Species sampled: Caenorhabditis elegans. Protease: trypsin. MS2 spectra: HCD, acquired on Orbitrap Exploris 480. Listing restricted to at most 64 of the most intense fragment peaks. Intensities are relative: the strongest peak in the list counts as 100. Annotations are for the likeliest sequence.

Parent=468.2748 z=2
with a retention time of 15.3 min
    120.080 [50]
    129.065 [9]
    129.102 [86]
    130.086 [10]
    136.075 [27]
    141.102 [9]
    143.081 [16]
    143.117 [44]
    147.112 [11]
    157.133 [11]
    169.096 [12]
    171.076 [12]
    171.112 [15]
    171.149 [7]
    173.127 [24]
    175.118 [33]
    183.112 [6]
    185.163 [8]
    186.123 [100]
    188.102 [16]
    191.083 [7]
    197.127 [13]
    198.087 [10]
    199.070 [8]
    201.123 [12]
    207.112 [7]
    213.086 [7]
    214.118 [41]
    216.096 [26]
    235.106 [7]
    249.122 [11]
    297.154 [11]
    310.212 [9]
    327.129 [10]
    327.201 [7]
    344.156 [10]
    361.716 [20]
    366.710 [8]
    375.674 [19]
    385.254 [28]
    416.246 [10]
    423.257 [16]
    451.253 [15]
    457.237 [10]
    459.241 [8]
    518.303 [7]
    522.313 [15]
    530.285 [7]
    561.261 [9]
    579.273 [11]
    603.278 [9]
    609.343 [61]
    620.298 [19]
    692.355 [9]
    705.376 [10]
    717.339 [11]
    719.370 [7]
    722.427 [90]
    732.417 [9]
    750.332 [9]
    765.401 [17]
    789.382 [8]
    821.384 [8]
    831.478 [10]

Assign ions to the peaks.
175.118 y1 +R, 385.254 y3 +PL, 522.313 y4 +H, 609.343 y5 +S, 722.427 y6 +I, 361.716 y6++, 214.118 b2 +NV, 327.201 b3 +I, 186.123 a2

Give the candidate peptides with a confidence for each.
1. NVISHPLR, probability 0.98

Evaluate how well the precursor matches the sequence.
Taking 468.2747 as the calculated m/z, the error equals +0.2 ppm.

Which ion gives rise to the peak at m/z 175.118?
m/z 175.118: y1, the last residue (R), charge 1+.

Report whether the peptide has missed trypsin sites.
There are none.